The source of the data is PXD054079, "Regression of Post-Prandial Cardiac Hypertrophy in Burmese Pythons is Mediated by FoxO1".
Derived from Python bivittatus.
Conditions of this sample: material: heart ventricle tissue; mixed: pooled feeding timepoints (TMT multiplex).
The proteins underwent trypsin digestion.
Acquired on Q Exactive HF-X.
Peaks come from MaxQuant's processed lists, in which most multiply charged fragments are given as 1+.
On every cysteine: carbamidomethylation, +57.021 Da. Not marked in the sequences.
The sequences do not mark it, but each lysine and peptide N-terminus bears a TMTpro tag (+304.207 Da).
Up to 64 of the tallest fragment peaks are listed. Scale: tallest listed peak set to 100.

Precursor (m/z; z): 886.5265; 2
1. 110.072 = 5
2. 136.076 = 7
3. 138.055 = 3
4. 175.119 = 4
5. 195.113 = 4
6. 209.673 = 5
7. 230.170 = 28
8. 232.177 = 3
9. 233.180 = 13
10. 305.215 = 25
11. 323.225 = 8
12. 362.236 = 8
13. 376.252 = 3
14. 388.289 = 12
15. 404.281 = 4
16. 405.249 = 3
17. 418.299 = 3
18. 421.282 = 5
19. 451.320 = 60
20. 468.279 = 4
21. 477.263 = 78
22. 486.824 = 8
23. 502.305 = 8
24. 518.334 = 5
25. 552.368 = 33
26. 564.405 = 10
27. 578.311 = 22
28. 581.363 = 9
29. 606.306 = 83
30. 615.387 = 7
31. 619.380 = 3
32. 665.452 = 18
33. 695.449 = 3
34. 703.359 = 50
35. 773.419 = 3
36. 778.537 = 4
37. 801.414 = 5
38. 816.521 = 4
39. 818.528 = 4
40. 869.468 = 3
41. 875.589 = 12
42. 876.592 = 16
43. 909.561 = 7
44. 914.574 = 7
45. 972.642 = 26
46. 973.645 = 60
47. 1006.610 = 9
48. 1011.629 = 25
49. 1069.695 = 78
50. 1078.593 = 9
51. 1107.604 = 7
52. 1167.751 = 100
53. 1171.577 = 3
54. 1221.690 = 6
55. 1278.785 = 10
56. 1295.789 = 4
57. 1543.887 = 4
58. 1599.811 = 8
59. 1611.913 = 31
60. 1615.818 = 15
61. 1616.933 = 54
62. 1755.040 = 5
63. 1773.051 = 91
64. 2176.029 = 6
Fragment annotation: 606.31 -> b3+, 477.26 -> b2+, 1069.70 -> y7+, 451.32 -> y1+, 703.36 -> b4+, 552.37 -> y2+, 972.64 -> y6+, 305.22 -> cleaved tag, 578.31 -> a3+, 665.45 -> y3+, 875.59 -> y5+, 362.24 -> b1+, 502.31 -> PPPPL internal, 486.82 -> y6++, 615.39 -> PPPPLL internal, 1107.60 -> b8+, 518.33 -> PPPLL internal, 421.28 -> PPLL internal, 195.11 -> PP internal, 778.54 -> y4+, 1295.79 -> y9+, 405.25 -> PPPL internal, 619.38 -> PPPLLT internal
Shortlist:
1. GDEPPPPLLTK (99%)
Formula: C69[13C]14H136N14[15N]4O23 | Monoisotopic mass: 1771.0377 Da | Precursor mass error: +0.4 ppm | Bond coverage: 10 of 10 | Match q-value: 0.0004 | Source protein: Apoptotic chromatin condensation inducer in the nucleus isoform X1 (ACIN1, A0A9F5N0A9) | Position in protein: 401-411 | Protein's organism: Python bivittatus